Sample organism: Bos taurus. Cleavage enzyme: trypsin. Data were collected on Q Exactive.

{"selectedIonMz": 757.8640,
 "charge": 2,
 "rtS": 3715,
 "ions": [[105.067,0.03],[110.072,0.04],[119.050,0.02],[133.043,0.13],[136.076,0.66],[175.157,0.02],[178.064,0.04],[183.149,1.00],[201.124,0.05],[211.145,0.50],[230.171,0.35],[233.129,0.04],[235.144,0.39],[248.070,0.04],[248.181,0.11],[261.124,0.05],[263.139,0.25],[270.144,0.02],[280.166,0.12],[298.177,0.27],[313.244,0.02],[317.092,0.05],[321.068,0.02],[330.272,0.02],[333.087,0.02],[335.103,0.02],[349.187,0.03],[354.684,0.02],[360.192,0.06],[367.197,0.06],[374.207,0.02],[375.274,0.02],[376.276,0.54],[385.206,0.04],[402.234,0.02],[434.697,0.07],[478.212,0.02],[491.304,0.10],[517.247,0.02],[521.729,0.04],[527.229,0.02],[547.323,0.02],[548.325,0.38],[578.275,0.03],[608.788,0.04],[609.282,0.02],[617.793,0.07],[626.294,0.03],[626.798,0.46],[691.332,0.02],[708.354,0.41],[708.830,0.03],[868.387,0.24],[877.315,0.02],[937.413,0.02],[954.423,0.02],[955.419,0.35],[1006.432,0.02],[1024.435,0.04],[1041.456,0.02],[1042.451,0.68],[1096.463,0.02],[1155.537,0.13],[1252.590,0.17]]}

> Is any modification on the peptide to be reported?
Yes, the following: carbamidomethylation on C7, carbamidomethylation on C8 and a TMT 6/10/11-plex tag on K11.

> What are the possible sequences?
VYPLSSC[+57.0215]C[+57.0215]GDK[+229.1629]
Match probability: 99%
Close rivals: none

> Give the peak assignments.
183.149 = internal-PL-CO, 1042.451 = y7, 136.076 = immonium Y, 376.276 = y1, 211.145 = internal-PL, 626.798 = y9++, 708.354 = y4, 235.144 = a2, 548.325 = y3, 230.171 = whole tag, 955.419 = y6, 298.177 = internal-PLS, 263.139 = b2, 868.387 = y5, 1252.590 = y9, 133.043 = immonium C(cam), 1155.537 = y8, 280.166 = internal-PLS-H2O, 491.304 = y2, 617.793 = y9-H2O++, 434.697 = y5++, 360.192 = b3, 261.124 = internal-YP, 317.092 = internal-SSC[+57.0215]-H2O, 201.124 = internal-LS, 248.070 = internal-SC[+57.0215], 385.206 = internal-PLSS, 521.729 = y7++, 233.129 = internal-YP-CO, 578.275 = y8++, 478.212 = y6++, 937.413 = y6-H2O, 691.332 = y4-NH3, 374.207 = internal-YPL, 321.068 = internal-C[+57.0215]C[+57.0215], 335.103 = internal-SSC[+57.0215], 333.087 = internal-C[+57.0215]GD

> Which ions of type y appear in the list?
y1, y2, y3, y4, y5, y6, y7, y8 and y9.

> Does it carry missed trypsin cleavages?
Zero.

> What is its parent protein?
Ig-like domain-containing protein (A0A3Q1M3L6), residues 34 to 44.

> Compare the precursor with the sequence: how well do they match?
The calculated value is m/z 757.8627, and the resulting error is +1.8 ppm.